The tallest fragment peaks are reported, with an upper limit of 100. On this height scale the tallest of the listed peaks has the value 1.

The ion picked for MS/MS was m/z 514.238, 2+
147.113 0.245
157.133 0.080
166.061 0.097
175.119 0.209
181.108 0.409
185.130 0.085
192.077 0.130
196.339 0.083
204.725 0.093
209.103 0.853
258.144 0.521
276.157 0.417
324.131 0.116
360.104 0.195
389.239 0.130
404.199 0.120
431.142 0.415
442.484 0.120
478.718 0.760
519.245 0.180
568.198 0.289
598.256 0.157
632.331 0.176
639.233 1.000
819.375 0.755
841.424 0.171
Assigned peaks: y1 +K = 147.113; y2 +E = 276.157; y3 +I = 389.239; y7 = 819.375; y8^2+ +H = 478.718; b2 +AH = 209.103; b3 +D = 324.131; b5 +DE = 568.198; b6 +A = 639.233; y2-H2O = 258.144; a2 = 181.108; AI-CO internal = 157.133; AI internal = 185.130; DDE internal = 360.104; DDEA internal = 431.142
Ranking:
1. AHDDEAIEK, 99%
Calculated monoisotopic mass: 1026.4618 Da
Intensity explained: 80%
Cleavages seen: 7 of 8
Source protein: DNA-directed RNA polymerase II subunit 4 (NRPB4, O48890)
Position in protein: 118-126
Neutral mass: 1026.461 Da
Order not shown by the fragments: D4-E5

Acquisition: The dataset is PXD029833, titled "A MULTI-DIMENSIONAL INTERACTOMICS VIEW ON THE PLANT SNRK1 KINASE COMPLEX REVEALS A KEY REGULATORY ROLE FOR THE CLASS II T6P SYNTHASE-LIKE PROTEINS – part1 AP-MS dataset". Biological source: Arabidopsis thaliana. Protease for the digest: trypsin.